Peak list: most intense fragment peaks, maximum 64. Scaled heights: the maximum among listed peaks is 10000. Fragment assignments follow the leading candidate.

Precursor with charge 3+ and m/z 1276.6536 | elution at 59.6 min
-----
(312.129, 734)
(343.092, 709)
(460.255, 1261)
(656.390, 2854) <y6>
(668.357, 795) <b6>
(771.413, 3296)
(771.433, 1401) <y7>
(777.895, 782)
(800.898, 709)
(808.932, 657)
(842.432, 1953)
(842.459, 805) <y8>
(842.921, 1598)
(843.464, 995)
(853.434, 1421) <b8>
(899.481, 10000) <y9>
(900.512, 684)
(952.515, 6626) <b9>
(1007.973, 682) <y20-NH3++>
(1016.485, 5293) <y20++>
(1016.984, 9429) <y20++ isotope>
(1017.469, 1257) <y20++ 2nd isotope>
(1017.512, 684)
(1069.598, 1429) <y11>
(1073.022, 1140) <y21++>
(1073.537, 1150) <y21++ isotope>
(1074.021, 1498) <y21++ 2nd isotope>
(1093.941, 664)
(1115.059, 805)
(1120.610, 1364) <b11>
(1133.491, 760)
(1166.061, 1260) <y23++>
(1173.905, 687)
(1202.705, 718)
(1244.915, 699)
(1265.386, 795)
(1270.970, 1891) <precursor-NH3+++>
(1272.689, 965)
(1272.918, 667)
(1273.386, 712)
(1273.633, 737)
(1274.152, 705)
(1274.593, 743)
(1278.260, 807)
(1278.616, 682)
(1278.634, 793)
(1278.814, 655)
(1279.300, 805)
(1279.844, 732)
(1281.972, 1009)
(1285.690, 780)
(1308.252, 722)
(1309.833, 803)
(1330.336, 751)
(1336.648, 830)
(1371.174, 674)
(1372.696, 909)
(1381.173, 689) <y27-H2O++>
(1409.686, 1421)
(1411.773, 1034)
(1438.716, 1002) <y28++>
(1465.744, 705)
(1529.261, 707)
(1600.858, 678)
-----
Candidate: WLGPLTGQVPAYLTGELPGDYGWDTAGLGADPVTLAR - probable, 90%
Molecular formula: C176H263N43O53
Mass error: +4.8 ppm
Intensity explained: 57%
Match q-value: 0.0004
From protein: Chlorophyll a/b binding protein (LHCPII, Q39726)
Protein positions: 160-196
Neutral mass: 3826.939 Da
Order not fixed by the main ion series: W1-T6, G7-Q8, P10-A11, Y12-T14, G15-E16, P18-A26, G27-L28, P32-R37

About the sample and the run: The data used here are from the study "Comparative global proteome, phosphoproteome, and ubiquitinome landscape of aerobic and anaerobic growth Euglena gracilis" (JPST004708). The sample was sourced from Euglena gracilis. Sample details: strain: NIES-48; material: cells; treatment: aerobic; medium: nitrogen-free modified Cramer-Myers medium pH 3.5; extract: K-epsilon-GG ubiquitin remnant peptide enrichment; method: timsTOF HT, 60 min gradient, DDA. Protease used: trypsin.